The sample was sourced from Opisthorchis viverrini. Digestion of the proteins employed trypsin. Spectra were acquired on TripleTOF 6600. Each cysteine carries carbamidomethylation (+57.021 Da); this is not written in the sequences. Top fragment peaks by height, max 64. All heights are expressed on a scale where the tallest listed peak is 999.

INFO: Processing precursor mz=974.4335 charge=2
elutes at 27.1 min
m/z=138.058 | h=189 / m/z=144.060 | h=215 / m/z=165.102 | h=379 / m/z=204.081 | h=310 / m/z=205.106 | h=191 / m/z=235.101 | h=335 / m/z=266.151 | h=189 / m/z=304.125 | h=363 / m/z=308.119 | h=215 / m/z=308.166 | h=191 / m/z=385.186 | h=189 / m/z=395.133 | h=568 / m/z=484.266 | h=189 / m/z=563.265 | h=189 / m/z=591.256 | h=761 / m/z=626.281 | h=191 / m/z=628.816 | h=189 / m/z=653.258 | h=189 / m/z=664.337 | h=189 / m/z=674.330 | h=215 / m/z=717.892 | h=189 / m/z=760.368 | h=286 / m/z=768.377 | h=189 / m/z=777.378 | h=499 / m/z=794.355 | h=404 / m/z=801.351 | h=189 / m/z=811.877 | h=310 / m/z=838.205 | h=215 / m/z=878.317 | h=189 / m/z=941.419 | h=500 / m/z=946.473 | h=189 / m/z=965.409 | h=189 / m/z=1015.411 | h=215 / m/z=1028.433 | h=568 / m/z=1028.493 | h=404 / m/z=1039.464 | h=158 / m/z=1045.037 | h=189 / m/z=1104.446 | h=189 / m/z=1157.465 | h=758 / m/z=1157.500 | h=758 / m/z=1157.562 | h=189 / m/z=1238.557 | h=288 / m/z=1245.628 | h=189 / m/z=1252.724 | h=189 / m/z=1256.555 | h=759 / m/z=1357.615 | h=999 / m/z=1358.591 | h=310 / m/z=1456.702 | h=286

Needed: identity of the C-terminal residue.
Arginine, written R.

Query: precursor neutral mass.
The value is 1946.852 Da, the product of (m/z − 1.00728) and 2.

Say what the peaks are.
563.265 [y4], 794.355 [y7], 941.419 [y8], 1028.433 [y9], 1157.500 [y10], 1256.555 [y11], 1357.615 [y12], 1456.702 [y13], 777.378 [y14²⁺], 395.133 [b3], 591.256 [b5], 1238.557 [y11-H2O], 768.377 [y14-H2O²⁺], 811.877 [y15-H2O²⁺], 965.409 [prec-H2O²⁺]

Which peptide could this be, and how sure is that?
1. FCSPVTVESFGSSCVER: 99%